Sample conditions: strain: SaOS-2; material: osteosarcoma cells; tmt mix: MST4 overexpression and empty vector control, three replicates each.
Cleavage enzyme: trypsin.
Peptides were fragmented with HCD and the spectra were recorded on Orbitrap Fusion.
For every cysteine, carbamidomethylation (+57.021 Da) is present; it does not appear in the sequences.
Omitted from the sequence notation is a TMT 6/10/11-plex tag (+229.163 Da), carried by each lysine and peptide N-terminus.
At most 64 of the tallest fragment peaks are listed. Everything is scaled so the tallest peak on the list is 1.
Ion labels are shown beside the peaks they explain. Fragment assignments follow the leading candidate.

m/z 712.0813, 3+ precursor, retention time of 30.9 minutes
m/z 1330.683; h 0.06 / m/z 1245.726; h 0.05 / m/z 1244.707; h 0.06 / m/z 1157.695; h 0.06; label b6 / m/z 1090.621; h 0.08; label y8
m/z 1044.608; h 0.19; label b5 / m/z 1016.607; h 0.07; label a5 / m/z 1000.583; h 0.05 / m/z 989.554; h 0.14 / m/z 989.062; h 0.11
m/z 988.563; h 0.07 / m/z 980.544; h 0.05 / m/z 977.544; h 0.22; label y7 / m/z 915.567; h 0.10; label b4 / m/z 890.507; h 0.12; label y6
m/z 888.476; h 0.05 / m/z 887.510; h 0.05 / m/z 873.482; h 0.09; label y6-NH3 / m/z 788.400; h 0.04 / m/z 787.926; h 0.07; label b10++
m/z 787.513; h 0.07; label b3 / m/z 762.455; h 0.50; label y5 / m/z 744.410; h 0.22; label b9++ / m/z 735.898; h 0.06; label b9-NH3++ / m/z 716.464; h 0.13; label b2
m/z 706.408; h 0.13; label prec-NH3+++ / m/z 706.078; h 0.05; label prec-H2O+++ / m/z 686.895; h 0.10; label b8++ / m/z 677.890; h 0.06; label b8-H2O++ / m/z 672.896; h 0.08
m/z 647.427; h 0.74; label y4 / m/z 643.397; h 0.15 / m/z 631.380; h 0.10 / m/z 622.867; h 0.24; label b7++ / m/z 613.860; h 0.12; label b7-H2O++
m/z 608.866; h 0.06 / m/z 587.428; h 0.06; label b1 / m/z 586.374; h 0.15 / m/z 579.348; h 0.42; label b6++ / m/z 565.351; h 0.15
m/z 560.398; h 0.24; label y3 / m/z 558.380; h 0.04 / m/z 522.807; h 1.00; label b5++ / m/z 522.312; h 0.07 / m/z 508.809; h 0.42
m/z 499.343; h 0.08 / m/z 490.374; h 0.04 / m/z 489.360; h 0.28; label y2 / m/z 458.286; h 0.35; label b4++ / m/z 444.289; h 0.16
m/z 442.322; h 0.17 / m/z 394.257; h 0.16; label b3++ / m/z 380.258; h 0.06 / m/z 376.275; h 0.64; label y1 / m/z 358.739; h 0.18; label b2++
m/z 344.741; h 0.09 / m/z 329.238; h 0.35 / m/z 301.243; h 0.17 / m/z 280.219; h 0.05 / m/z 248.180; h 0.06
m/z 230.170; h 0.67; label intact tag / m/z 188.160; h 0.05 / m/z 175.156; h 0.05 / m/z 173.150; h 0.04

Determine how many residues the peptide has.
It has 13 residues.

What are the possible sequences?
KEAQELSQN(+0.98)SAIK [99%]

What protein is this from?
Nucleolar RNA helicase 2 (DDX21, Q9NR30), residues 449 to 461.